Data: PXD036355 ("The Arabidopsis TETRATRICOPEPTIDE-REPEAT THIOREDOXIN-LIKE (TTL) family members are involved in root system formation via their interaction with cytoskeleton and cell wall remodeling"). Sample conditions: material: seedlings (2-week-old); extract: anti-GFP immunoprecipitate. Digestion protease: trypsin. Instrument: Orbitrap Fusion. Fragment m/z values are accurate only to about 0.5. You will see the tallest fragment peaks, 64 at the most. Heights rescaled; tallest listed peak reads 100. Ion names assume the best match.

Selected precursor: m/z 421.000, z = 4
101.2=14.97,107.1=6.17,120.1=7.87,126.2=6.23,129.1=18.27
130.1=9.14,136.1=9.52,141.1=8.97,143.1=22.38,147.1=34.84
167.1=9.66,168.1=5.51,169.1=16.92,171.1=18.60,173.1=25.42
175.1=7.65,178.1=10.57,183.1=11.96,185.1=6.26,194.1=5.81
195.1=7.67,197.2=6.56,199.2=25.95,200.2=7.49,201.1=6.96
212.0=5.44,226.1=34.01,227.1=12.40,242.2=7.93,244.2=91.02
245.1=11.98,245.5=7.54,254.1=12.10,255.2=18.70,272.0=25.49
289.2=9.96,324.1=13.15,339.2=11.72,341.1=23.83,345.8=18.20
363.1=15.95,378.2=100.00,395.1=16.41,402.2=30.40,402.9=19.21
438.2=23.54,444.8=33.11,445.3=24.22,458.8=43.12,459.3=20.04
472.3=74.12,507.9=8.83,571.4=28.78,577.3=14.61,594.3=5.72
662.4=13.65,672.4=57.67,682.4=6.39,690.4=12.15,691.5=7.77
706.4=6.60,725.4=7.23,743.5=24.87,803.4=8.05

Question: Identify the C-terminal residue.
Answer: K, that is, lysine.

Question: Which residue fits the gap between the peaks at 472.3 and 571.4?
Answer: A difference of 99.1 is observed; it matches valine (V), residue mass 99.1.

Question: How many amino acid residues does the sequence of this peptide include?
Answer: Residues: 15.

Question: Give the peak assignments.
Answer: 147.1 is y1; 244.2 is y2; 472.3 is y4; 571.4 is y5; 577.3 is b5; 289.2 is b5++; 706.4 is b6; 803.4 is b7; 402.2 is b7++; 458.8 is b8++; 662.4 is b12++; 129.1 is y1-H2O; 226.1 is y2-H2O; 341.1 is y3-H2O; 199.2 is a2

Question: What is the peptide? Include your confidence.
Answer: LIGHREPIPPVLDPK
ID confidence: very strong

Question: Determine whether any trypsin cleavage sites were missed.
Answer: The count is 1, after R5.

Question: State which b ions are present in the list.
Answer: b5, b6, b7, b8 and b12.

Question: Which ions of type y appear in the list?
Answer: y1, y2, y4 and y5.

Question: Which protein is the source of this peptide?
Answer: GDSL esterase/lipase At3g14220 (At3g14220, Q9LJP2), residues 85 to 99; the same sequence is also encoded elsewhere (other genes: 4).